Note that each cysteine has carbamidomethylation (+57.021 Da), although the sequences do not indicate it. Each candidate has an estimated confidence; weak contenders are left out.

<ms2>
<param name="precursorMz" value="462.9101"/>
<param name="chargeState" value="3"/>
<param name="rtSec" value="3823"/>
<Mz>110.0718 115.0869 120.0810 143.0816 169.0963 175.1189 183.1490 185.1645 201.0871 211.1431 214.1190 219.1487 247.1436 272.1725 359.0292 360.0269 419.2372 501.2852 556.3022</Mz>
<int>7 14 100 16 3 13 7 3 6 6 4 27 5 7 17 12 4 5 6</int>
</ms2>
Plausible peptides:
#1 FVAAAEELHFPR (90%)
Mods: none
Calculated monoisotopic mass: 1385.7092 Da
Share of listed intensity explained: 80%
Measured neutral mass: 1385.708 Da
Peaks accounted for:
110.0718: immonium H
115.0869: internal AA-CO
120.0810: immonium F
143.0816: internal AA
175.1189: y1
201.0871: internal AE
214.1190: internal AAA
219.1487: a2
247.1436: b2
272.1725: y2
419.2372: y3
556.3022: y4

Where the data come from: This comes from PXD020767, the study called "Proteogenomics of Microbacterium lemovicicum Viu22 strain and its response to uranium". Organism: Microbacterium sp. LEw-1055. Experimental condition: strain: Viu22. The proteins had been digested by trypsin. MS/MS acquired on Q Exactive HF.